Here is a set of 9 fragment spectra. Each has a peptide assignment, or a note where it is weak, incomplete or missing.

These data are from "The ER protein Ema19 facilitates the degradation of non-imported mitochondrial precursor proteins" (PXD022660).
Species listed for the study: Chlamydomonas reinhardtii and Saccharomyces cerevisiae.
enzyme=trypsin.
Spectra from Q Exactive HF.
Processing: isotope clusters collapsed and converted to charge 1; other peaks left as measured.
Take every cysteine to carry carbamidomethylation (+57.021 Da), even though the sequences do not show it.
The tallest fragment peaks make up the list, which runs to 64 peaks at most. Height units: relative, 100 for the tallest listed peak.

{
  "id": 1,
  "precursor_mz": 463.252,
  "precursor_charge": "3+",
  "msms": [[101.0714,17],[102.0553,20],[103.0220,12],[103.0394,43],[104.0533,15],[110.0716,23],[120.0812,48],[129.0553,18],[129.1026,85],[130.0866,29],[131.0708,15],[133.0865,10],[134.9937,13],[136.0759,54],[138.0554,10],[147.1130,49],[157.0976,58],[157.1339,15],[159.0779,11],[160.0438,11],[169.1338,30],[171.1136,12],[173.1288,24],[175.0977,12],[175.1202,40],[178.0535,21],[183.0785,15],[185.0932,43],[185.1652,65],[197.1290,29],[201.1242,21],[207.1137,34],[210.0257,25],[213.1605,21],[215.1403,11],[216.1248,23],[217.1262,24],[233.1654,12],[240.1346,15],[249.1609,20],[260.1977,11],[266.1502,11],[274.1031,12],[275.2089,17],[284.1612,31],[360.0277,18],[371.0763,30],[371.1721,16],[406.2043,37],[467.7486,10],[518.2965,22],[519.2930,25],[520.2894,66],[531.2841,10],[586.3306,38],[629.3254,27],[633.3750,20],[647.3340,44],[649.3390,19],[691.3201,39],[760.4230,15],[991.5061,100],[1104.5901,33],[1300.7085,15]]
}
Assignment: SPVIGSSLENEKK
Reliability: 99%
Lower-ranked matches: none
Modified residues: none | Monoisotopic mass: 1386.7355 Da | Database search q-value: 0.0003
Assigned peaks: E immonium (102.0553), y1-H2O (129.1026), y1-NH3 (130.0866), y1 (147.1130), a2 (157.0976), b2 (185.0932), b3-H2O (266.1502), y2 (275.2089), b3 (284.1612), y8^2 (467.7486), y4 (518.2965), y5-H2O (629.3254), y5 (647.3340), y6 (760.4230), y9 (991.5061), y10 (1104.5901), y12 (1300.7085)

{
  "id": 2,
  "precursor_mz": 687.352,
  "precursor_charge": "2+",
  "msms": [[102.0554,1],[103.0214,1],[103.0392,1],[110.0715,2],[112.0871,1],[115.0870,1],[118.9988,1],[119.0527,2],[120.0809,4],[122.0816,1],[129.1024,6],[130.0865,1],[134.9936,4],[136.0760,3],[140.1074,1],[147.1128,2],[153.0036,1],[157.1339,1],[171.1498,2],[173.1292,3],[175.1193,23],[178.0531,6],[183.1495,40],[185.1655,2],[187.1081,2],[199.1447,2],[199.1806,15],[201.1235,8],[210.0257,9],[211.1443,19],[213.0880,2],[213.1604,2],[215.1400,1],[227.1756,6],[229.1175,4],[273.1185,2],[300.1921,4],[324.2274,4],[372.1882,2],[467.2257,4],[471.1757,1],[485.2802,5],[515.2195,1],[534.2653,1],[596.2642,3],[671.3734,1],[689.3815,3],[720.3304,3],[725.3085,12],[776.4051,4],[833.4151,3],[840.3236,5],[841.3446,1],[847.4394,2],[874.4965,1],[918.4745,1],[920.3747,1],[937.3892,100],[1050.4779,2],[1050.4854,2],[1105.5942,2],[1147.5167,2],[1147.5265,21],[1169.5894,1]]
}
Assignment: LLPLPDEEYER
Reliability: 99%
Lower-ranked matches: none
Modified residues: none | Monoisotopic mass: 1372.6874 Da | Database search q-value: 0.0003
Assigned peaks: E immonium (102.0554), R-NH3 immonium (112.0871), Y immonium (136.0760), y1 (175.1193), int(LP-CO) (183.1495), a2 (199.1806), int(LP) (211.1443), int(PD) (213.0880), b2 (227.1756), b3 (324.2274), y3 (467.2257), int(PDEE) (471.1757), y4 (596.2642), y5 (725.3085), y7-NH3 (920.3747), y7 (937.3892), y8 (1050.4779), y9 (1147.5265)

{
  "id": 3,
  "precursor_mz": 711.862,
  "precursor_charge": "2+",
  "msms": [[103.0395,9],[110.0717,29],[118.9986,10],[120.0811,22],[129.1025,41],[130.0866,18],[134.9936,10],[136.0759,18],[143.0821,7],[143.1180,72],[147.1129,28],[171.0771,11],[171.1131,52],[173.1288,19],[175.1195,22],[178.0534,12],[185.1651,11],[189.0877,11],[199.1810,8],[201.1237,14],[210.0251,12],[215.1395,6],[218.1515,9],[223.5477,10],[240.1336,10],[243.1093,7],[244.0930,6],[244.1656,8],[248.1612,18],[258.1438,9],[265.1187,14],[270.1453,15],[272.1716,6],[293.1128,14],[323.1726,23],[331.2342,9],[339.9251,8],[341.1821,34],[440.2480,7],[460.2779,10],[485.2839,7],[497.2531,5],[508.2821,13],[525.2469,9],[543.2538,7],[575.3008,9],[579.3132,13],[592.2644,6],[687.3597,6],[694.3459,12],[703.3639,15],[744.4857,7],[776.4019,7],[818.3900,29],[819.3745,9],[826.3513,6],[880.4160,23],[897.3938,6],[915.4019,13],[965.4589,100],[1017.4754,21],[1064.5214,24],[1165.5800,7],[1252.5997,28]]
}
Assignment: AVSTVFDQDELAK
Reliability: 99%
Lower-ranked matches: none
Modified residues: none | Monoisotopic mass: 1421.7038 Da | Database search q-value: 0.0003
Assigned peaks: F immonium (120.0811), y1-H2O (129.1025), y1-NH3 (130.0866), a2 (143.1180), y1 (147.1129), int(ST-H2O) (171.0771), b2 (171.1131), int(ST) (189.0877), y2-NH3 (201.1237), y2 (218.1515), b3-H2O (240.1336), int(DQ) (244.0930), b3 (258.1438), y3 (331.2342), b4-H2O (341.1821), b5-H2O (440.2480), y4 (460.2779), y5 (575.3008), y6 (703.3639), y7 (818.3900), y8 (965.4589), y9 (1064.5214), y10 (1165.5800), y11 (1252.5997)

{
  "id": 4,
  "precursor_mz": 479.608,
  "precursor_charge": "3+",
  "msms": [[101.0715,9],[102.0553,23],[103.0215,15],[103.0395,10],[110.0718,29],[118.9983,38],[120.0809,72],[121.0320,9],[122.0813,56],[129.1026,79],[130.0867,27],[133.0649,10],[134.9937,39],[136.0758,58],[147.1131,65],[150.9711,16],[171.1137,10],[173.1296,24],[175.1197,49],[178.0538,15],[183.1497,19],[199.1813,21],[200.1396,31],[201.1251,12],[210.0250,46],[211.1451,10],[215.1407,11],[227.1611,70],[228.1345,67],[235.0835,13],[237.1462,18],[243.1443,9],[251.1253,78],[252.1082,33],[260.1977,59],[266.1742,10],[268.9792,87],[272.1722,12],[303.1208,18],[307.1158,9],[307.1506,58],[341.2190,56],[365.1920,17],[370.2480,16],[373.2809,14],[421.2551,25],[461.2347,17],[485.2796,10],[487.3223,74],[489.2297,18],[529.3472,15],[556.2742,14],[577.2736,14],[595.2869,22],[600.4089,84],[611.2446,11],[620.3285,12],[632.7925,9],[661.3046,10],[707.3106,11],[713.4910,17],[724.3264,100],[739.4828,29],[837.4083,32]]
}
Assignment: INHTEELLNILK
Reliability: 99%
Lower-ranked matches: none
Modified residues: none | Monoisotopic mass: 1435.8035 Da | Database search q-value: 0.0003
Assigned peaks: E immonium (102.0553), H immonium (110.0718), y1-H2O (129.1026), y1-NH3 (130.0867), y1 (147.1131), a2 (200.1396), b2 (228.1345), y2 (260.1977), int(LLN) (341.2190), b3 (365.1920), y3 (373.2809), y4 (487.3223), b5-H2O (577.2736), b5 (595.2869), y5 (600.4089), y6 (713.4910), b6 (724.3264), b7 (837.4083)

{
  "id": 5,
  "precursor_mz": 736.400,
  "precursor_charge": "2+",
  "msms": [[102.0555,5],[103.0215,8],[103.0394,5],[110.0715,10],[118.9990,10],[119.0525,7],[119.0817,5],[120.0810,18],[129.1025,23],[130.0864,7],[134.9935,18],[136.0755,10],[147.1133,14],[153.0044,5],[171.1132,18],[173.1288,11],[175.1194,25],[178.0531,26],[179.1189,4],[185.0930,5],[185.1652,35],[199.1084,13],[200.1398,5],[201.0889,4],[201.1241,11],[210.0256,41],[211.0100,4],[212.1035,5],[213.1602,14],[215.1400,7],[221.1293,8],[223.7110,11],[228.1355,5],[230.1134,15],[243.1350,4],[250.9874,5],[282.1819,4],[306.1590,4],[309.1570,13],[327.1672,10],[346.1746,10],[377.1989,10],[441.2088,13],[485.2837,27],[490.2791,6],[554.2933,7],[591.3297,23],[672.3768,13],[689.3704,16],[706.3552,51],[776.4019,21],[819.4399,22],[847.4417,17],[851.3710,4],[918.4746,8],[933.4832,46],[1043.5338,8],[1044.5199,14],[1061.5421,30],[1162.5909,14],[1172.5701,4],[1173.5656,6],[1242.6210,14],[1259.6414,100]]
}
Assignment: IVPTQNIDTLAMR
Reliability: 99%
Lower-ranked matches: none
Modified residues: none | Monoisotopic mass: 1470.7864 Da | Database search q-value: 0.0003
Assigned peaks: int(PT-CO) (171.1132), y1 (175.1194), a2 (185.1652), int(PT) (199.1084), int(NI-CO) (200.1398), int(TQ-H2O) (212.1035), b2 (213.1602), int(TL) (215.1400), int(NI) (228.1355), int(TQ) (230.1134), y2 (306.1590), int(PTQ-H2O) (309.1570), int(PTQ) (327.1672), y3 (377.1989), int(PTQN) (441.2088), y4 (490.2791), int(PTQNI) (554.2933), y5 (591.3297), y6 (706.3552), y7 (819.4399), y8 (933.4832), y9-H2O (1043.5338), y9-NH3 (1044.5199), y9 (1061.5421), y10 (1162.5909), y11-NH3 (1242.6210), y11 (1259.6414)

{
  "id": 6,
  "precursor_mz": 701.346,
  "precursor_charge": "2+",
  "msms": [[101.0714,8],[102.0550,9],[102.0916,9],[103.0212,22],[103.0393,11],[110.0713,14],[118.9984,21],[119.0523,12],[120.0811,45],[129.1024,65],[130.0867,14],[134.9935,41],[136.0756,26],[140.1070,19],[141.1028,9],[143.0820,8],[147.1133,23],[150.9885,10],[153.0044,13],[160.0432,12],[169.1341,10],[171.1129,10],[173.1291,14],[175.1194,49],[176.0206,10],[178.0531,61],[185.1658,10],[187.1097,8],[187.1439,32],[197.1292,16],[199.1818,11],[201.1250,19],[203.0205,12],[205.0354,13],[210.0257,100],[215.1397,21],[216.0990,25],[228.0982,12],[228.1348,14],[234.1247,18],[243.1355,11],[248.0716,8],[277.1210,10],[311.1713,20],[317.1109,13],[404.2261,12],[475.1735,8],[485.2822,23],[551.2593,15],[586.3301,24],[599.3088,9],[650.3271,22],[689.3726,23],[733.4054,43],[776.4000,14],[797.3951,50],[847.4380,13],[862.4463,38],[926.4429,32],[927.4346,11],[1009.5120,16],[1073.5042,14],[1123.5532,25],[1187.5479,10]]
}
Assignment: ITNFEFVM[Oxidation]TGAR
Reliability: 99%
Lower-ranked matches: none
Modified residues: oxidation on M8 | Monoisotopic mass: 1400.6758 Da | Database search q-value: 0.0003
Assigned peaks: E immonium (102.0550), F immonium (120.0811), y1 (175.1194), a2 (187.1439), b2-H2O (197.1292), b2 (215.1397), b3-H2O (311.1713), y4 (404.2261), y5 (551.2593), y6-CH4SO (586.3301), y6 (650.3271), y7 (797.3951), y8 (926.4429), y9-CH4SO (1009.5120), y9 (1073.5042), y10-CH4SO (1123.5532), y10 (1187.5479)

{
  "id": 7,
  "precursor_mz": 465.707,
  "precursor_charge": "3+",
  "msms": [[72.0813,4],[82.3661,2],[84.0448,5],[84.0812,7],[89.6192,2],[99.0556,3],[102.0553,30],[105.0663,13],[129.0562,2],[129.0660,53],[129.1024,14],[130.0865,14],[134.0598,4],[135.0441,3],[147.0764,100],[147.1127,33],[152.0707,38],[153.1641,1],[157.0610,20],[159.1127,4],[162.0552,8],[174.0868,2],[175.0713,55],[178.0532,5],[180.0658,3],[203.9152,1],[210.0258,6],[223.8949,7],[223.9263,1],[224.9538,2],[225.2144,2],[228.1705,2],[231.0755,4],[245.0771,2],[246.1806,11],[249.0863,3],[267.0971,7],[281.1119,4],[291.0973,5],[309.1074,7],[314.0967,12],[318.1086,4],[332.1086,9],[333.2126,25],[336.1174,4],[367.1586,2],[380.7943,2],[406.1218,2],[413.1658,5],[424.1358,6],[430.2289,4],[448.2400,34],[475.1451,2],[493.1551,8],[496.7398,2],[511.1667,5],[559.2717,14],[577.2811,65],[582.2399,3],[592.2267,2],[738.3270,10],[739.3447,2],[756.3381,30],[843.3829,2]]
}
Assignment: unassigned

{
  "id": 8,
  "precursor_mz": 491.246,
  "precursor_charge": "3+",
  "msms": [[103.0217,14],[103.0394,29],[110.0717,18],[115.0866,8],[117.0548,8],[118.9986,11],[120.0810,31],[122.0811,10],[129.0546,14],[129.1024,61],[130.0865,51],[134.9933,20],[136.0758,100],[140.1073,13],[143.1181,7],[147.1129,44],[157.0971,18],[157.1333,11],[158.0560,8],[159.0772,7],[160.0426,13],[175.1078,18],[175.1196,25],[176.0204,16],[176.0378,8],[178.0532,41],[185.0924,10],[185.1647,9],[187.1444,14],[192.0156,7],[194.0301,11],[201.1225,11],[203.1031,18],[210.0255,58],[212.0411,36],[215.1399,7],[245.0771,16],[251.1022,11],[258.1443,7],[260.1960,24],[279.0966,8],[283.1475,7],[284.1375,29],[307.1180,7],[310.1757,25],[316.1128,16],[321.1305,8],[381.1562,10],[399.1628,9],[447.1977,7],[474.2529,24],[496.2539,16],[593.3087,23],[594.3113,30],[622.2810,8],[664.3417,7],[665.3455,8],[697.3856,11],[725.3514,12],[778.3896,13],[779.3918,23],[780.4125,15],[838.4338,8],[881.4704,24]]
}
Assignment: unassigned

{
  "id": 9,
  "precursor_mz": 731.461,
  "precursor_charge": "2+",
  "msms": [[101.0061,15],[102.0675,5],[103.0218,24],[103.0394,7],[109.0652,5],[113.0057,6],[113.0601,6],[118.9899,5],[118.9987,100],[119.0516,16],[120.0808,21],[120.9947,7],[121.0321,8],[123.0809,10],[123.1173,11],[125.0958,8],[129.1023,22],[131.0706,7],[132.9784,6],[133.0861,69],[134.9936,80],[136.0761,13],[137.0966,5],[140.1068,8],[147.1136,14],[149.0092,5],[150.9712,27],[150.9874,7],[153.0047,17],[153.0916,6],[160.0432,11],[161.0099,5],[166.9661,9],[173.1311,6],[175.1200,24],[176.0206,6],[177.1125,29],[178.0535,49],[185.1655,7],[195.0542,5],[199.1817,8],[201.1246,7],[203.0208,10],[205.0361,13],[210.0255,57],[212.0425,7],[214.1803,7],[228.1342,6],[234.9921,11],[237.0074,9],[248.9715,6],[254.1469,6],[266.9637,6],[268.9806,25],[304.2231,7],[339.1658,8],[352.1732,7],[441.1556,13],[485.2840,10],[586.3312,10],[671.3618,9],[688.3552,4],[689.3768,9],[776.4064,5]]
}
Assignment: unknown